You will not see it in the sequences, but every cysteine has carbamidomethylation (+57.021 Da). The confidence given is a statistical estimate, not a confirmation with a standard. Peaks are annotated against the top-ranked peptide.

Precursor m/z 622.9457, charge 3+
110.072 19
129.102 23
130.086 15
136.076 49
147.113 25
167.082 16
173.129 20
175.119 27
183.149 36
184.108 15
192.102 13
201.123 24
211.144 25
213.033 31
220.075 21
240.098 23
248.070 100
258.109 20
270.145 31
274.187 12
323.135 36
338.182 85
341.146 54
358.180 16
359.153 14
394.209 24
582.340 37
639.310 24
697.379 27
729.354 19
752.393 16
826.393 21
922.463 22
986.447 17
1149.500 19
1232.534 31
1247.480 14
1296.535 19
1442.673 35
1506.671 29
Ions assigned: {"y1 +K": 147.113, "y9": 1149.500, "y10 +M[Oxidation]": 1296.535, "y12 +PL": 1506.671, "b2 +SC": 248.070, "y1-H2O": 129.102, "y1-NH3": 130.086, "y10-CH4SO": 1232.534, "y12-CH4SO": 1442.673, "a2": 220.075, "internal PLM[Oxidation]": 358.180, "imm. H": 110.072, "imm. Y": 136.076}
Rank 1: SCIPLM[Oxidation]YCHEGDQIK (0.99)
Molecular formula: C78H123N21O26S3; Bond coverage: 5 of 14; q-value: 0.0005; Source protein: Actin-related protein 2/3 complex subunit (arpc40, H9CTT0); Position in protein: 271-285; Neutral mass: 1865.815 Da

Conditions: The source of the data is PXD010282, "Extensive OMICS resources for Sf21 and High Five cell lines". The study covers Spodoptera frugiperda and Trichoplusia ni. Conditions of this sample: strain: Sf21; material: cells; extract: tryptic peptides, high pH reversed-phase prefractionated; method: MaxQuant Andromeda peak list, HCD FTMS. Protein digestion was performed with trypsin. Fragments with a clear isotope pattern were recalculated as singly charged ions.